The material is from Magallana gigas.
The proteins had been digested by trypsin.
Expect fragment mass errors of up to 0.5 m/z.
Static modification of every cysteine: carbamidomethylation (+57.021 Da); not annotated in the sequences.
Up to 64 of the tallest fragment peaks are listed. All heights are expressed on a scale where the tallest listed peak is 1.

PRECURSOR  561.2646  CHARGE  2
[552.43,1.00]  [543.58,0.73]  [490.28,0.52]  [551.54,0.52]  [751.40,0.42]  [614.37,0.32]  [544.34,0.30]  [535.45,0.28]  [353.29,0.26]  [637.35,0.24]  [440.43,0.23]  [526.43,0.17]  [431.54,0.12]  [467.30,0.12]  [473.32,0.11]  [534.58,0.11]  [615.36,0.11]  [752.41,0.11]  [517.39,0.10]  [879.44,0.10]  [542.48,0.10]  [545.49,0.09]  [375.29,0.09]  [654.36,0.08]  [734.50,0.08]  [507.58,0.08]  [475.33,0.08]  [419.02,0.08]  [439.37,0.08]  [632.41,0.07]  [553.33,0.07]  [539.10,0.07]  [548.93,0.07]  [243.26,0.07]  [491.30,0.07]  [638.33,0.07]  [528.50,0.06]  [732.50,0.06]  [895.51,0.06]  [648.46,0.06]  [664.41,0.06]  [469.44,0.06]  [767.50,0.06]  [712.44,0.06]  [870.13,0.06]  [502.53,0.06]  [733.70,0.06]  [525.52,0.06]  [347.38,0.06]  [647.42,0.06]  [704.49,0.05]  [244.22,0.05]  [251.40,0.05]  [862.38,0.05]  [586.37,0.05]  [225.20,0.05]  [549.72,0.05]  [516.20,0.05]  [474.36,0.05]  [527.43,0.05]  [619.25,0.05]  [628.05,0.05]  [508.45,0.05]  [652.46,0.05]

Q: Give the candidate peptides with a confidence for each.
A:
* ELQNFDNNK (0.99)

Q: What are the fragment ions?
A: {"precursor-H2O^2": 552.43, "y4": 490.28, "y6": 751.40, "b5-H2O": 614.37, "b3-H2O": 353.29, "y5": 637.35, "y7^2": 440.43, "b4-H2O": 467.30, "y4-NH3": 473.32, "y6 13C": 752.41, "y7": 879.44, "y3": 375.29, "b5": 632.41, "y4 13C": 491.30, "y5 13C": 638.33, "y7-NH3": 862.38, "b2-H2O": 225.20, "y4-NH3 13C": 474.36, "y5-H2O": 619.25}

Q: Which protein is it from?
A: Amidohydrolase 3 domain-containing protein (A0A8W8J3Z7), residues 354 to 362; the same sequence is also encoded elsewhere (other genes: 1).